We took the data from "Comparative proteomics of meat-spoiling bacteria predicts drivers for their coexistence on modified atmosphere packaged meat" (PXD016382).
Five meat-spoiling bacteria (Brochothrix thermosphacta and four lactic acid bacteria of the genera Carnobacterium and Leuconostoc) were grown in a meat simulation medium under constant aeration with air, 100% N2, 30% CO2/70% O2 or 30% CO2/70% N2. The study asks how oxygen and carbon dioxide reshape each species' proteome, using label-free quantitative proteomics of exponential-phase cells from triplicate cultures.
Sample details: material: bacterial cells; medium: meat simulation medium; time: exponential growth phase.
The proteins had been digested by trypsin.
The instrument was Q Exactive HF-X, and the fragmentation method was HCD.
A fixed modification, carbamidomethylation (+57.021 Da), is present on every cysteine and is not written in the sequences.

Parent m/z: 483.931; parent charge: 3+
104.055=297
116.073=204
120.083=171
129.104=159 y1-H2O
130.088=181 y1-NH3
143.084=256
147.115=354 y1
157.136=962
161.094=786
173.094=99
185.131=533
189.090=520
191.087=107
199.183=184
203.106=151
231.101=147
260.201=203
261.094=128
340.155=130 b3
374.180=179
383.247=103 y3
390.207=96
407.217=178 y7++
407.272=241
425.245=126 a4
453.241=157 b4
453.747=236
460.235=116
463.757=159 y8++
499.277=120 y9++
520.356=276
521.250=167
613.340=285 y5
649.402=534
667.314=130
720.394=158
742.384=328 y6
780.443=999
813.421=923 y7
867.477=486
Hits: {"[-18.0106]-EDLLAIAETEHVK": "75%"}